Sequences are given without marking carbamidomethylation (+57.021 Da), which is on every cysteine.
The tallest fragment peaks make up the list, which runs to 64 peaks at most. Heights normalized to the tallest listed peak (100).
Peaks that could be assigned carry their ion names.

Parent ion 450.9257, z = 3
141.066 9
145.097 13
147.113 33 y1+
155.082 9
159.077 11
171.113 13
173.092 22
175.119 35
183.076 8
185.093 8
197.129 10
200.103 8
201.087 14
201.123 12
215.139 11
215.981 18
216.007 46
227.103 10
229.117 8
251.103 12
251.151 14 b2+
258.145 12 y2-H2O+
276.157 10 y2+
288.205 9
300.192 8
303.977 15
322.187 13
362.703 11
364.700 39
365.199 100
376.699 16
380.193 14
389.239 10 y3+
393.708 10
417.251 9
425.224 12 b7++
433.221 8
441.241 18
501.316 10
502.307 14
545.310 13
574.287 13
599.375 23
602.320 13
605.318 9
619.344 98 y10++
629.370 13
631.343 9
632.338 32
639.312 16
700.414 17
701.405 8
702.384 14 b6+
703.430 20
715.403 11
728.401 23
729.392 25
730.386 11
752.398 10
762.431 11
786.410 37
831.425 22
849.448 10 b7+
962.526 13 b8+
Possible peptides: {"IHTGRHFLLEK": 0.99}
Formula: C62H99N19O15
Calculated monoisotopic mass: 1349.7568 Da
Precursor mass error: -1.1 ppm
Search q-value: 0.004
Protein match: Zinc finger protein 566 (ZNF566, A0AAA9STF4)
Neutral mass: 1349.755 Da
Order not fixed by the main ion series: T3-H6

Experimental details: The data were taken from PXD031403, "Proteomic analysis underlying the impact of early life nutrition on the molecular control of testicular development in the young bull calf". This sample is of Bos taurus origin. Recorded for this sample: material: testes parenchyma. Proteins were digested with trypsin. MS/MS on Q Exactive, fragmentation by HCD.